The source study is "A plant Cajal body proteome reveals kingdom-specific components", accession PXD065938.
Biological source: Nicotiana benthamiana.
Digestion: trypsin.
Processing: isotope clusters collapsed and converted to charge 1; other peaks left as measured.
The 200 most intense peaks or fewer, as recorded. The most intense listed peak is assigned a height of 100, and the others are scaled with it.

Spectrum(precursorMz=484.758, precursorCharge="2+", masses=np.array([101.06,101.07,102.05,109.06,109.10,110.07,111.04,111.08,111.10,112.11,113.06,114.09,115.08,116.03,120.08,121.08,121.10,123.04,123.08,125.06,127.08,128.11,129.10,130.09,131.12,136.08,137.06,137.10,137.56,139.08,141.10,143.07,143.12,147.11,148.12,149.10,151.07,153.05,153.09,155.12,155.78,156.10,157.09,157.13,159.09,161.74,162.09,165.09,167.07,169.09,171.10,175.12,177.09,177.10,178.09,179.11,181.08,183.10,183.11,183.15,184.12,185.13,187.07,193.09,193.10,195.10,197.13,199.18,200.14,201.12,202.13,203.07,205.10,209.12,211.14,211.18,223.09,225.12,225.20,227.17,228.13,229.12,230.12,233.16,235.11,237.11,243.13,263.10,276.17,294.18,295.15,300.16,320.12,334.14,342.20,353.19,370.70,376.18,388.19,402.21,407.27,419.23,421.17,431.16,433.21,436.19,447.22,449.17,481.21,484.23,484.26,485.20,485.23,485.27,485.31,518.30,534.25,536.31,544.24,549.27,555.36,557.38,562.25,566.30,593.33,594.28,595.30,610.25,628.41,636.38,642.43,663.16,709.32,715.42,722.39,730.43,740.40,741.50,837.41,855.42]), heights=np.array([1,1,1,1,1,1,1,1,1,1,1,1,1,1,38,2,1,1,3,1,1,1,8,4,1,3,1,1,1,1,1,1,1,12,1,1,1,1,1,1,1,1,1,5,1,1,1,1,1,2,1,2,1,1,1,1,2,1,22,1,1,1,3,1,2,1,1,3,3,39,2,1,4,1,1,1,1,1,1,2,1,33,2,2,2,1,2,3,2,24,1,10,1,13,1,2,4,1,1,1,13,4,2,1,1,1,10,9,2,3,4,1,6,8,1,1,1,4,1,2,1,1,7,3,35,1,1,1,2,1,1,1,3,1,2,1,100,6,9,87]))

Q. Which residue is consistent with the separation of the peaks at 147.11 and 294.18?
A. Peak-to-peak difference 147.07; matches phenylalanine (F), residue mass 147.07.

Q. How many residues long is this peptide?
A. The peptide has 8 residues.

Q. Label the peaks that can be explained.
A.
102.05 imm(E)
120.08 imm(F)
121.08 imm(F) M+1
129.10 y1-H2O
130.09 y1-NH3
147.11 y1
148.12 y1 M+1
177.10 internal FG-CO
187.07 internal GE
201.12 a2
202.13 a2 M+1
205.10 internal FG
225.12 internal EL-H2O
229.12 b2
230.12 b2 M+1
235.11 internal DF-CO
243.13 internal EL
263.10 internal DF
276.17 y2-H2O
294.18 y2
300.16 internal GEL
320.12 internal DFG
334.14 internal FGE
370.70 y6^2
376.18 b3
407.27 y3
433.21 b4
447.22 internal FGEL
449.17 internal DFGE
518.30 y4-H2O
534.25 a5
536.31 y4
544.24 b5-H2O
562.25 b5
593.33 y5
722.39 y6-H2O
740.40 y6
837.41 y7-H2O
855.42 y7

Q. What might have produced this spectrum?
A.
* LDFGELFK: 99%

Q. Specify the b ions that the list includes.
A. b2, b3, b4 and b5.

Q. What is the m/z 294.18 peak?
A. The ion y2 gives the peak at m/z 294.18; it corresponds to the last 2 residues (FK), charge 1+.

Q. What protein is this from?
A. Large ribosomal subunit protein uL3c (RPL3, O80360, Nicotiana tabacum), residues 139 to 146 (other genes whose proteins hold it: 2).

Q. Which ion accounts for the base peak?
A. m/z 740.40 is assigned as y6, that is, the last 6 residues (FGELFK), charge 1+.